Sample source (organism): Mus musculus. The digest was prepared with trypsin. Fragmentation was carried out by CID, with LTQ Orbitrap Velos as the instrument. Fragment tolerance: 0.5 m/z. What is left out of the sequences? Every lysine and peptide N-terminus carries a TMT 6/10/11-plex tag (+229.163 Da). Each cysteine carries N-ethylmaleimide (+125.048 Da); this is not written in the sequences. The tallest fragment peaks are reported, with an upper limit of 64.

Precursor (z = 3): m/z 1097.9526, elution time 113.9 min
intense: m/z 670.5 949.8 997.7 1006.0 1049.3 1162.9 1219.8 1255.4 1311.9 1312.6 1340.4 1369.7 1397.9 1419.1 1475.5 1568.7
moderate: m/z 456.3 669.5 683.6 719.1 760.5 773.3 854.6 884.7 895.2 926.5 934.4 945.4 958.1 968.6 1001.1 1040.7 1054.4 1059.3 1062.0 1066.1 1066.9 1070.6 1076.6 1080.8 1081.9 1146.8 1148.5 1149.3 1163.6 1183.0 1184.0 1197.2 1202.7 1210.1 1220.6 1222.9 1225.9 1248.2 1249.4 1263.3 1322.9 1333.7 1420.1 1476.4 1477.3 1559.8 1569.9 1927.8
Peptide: ILVDLANPSGRPALAYESVVAQEGNPILR (prob. 0.99)
PTMs: only the fixed ones
Calculated monoisotopic mass: 3290.8190 Da
Error: +5.2 ppm
Backbone bonds with an ion: 16 of 28
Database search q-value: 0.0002
Species: Mus musculus
Measured neutral mass: 3290.836 Da
Matched peaks: b2 456.3 | y6 669.5 | b4 670.5 | b11^2+ 683.6 | b6 854.6 | y8 926.5 | b7 968.6 | y9 997.7 | b17^2+ 1006.0 | b18^2+ 1049.3 | y20^2+ 1070.6 | b20^2+ 1148.5 | y22^2+ 1162.9 | b21^2+ 1184.0 | y23^2+ 1219.8 | y24^2+ 1255.4 | y25^2+ 1311.9 | b23^2+ 1312.6 | y26^2+ 1369.7 | b25^2+ 1397.9 | y27^2+ 1419.1 | y28^2+ 1475.5 | b28^2+ 1559.8